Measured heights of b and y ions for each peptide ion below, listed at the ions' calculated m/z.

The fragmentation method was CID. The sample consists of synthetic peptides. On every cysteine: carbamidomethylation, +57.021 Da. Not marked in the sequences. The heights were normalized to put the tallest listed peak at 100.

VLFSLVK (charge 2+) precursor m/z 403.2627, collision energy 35
[147.113,1] = y1,
[213.160,29] = b2,
[246.181,1] = y2,
[297.186,1] = y5++,
[353.729,1] = y6++,
[359.265,1] = y3,
[360.228,2] = b3,
[446.297,4] = y4,
[447.260,1] = b4,
[560.344,1] = b5,
[593.366,100] = y5,
[659.413,2] = b6,
[706.450,6] = y6

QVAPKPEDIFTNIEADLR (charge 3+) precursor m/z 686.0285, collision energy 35
[228.134,4] = b2,
[288.203,48] = y2,
[299.171,5] = b3,
[311.190,1] = b6++,
[358.701,3] = y6++,
[396.224,1] = b4,
[403.230,13] = y3,
[415.722,5] = y7++,
[433.224,1] = b8++,
[466.246,17] = y8++,
[474.267,27] = y4,
[489.766,1] = b9++,
[524.319,2] = b5,
[539.780,11] = y9++,
[563.301,12] = b10++,
[596.322,19] = y10++,
[603.310,100] = y5,
[613.824,10] = b11++,
[621.372,2] = b6,
[653.836,12] = y11++,
[670.846,9] = b12++,
[716.394,25] = y6,
[718.357,48] = y12++,
[727.388,40] = b13++,
[750.414,3] = b7,
[766.883,7] = y13++,
[791.909,15] = b14++,
[827.428,10] = b15++,
[830.437,28] = y7,
[865.441,3] = b8,
[879.457,16] = y15++,
[884.941,14] = b16++,
[914.976,29] = y16++,
[931.484,26] = y8,
[941.483,4] = b17++,
[964.510,3] = y17++,
[978.525,6] = b9,
[1078.553,12] = y9,
[1125.594,7] = b10,
[1191.637,2] = y10,
[1226.642,1] = b11,
[1306.664,1] = y11,
[1340.684,1] = b12,
[1435.706,1] = y12,
[1453.769,1] = b13

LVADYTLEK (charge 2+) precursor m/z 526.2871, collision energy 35
[147.113,1] = y1,
[213.160,25] = b2,
[276.155,1] = y2,
[284.197,3] = b3,
[327.179,1] = y5++,
[389.239,1] = y3,
[399.224,2] = b4,
[420.211,1] = y7++,
[469.745,1] = y8++,
[490.287,2] = y4,
[562.287,1] = b5,
[653.350,5] = y5,
[663.335,1] = b6,
[768.377,9] = y6,
[776.419,1] = b7,
[839.415,100] = y7,
[905.461,1] = b8,
[938.483,3] = y8

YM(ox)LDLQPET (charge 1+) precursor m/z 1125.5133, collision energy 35
[311.106,1] = b2,
[346.161,2] = y3,
[424.190,4] = b3,
[474.219,4] = y4,
[539.217,14] = b4,
[587.304,1] = y5,
[652.301,11] = b5,
[702.330,1] = y6,
[780.360,100] = b6,
[815.415,3] = y7,
[877.412,1] = b7,
[962.450,1] = y8,
[1006.455,13] = b8

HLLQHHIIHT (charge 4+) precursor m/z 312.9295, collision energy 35
[120.066,24] = y1,
[129.066,3] = y2++,
[182.621,1] = b3++,
[242.150,48] = y4++,
[246.650,20] = b4++,
[251.150,55] = b2,
[253.142,6] = y6+++,
[256.142,39] = b6+++,
[257.124,7] = y2,
[295.828,2] = y7+++,
[310.679,1] = y5++,
[315.180,1] = b5++,
[331.531,1] = b8+++,
[333.523,2] = y8+++,
[364.234,19] = b3,
[370.208,77] = y3,
[377.217,95] = b9+++,
[379.209,63] = y6++,
[383.709,100] = b6++,
[440.251,22] = b7++,
[443.238,6] = y7++,
[483.293,19] = y4,
[492.293,4] = b4,
[496.793,53] = b8++,
[499.780,1] = y8++,
[620.352,1] = y5,
[629.352,5] = b5,
[766.411,1] = b6

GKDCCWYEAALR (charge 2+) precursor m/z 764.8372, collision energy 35
[288.203,13] = y2,
[301.151,12] = b3,
[359.240,18] = y3,
[404.149,1] = b6++,
[430.277,57] = y4,
[461.181,9] = b4,
[485.681,1] = b7++,
[534.750,1] = y8++,
[550.202,1] = b8++,
[559.320,56] = y5,
[614.766,3] = y9++,
[621.212,12] = b5,
[621.239,12] = b10++,
[672.279,3] = y10++,
[677.781,1] = b11++,
[722.383,100] = y6,
[736.326,18] = y11++,
[807.291,21] = b6,
[908.462,77] = y7,
[970.355,25] = b7,
[1068.493,63] = y8,
[1099.397,26] = b8,
[1170.434,15] = b9,
[1228.524,67] = y9,
[1241.471,15] = b10,
[1343.551,94] = y10,
[1354.555,24] = b11,
[1471.646,1] = y11

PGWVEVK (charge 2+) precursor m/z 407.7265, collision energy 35
[147.113,16] = y1,
[155.081,13] = b2,
[246.181,100] = y2,
[330.689,3] = y5++,
[341.161,22] = b3,
[359.200,1] = y6++,
[375.224,8] = y3,
[440.229,13] = b4,
[474.292,20] = y4,
[569.272,81] = b5,
[660.372,46] = y5,
[668.340,12] = b6,
[717.393,60] = y6

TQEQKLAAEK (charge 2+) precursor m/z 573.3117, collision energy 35
[230.114,36] = b2,
[266.160,1] = y5++,
[276.155,9] = y2,
[308.158,1] = b5++,
[330.208,1] = y6++,
[347.193,18] = y3,
[359.156,17] = b3,
[394.237,3] = y7++,
[400.219,2] = b7++,
[418.230,26] = y4,
[435.738,3] = b8++,
[458.759,12] = y8++,
[487.215,15] = b4,
[500.259,6] = b9++,
[522.788,8] = y9++,
[531.314,38] = y5,
[615.310,6] = b5,
[659.409,28] = y6,
[728.394,19] = b6,
[787.467,51] = y7,
[799.431,20] = b7,
[870.468,24] = b8,
[916.510,100] = y8,
[999.511,37] = b9,
[1044.568,1] = y9